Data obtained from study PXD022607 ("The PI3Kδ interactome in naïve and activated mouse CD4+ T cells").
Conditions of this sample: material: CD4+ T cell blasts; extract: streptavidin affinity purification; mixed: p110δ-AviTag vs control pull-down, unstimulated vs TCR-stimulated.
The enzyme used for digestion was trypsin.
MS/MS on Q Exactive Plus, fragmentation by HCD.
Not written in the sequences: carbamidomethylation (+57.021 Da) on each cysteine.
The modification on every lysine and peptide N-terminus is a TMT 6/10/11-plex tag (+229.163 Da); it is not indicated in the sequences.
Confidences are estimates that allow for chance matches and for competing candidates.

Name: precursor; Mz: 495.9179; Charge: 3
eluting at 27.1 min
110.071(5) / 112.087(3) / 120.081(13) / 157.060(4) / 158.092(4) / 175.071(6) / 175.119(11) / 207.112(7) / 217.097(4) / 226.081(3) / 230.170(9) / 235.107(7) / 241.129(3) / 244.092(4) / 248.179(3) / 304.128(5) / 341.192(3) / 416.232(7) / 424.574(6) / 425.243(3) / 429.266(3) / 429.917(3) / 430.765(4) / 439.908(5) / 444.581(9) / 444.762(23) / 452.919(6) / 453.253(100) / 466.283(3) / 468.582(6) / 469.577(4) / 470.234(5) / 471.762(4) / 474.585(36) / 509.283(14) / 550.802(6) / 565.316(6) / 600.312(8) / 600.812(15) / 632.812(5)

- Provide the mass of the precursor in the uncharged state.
  1484.732 Da. Working: subtract the proton mass 1.00728 from the m/z, then multiply by 3.

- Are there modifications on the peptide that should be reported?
  Yes. Present: oxidation on M6 and oxidation on M7.

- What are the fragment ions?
  474.585: precursor-CH4SO^3+
444.762: b_4^2+
509.283: b_5^2+
175.119: y_1
230.170: whole tag
416.232: b_2
158.092: y_1-NH3
112.087: imm. R-NH3

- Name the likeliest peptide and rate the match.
  ADKDEM[Oxidation]M[Oxidation]R (very strong)

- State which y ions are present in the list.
  y1.

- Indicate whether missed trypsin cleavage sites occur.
  The missed-cleavage count is 1, with no cut after K3.

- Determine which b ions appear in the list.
  b2, b4 and b5.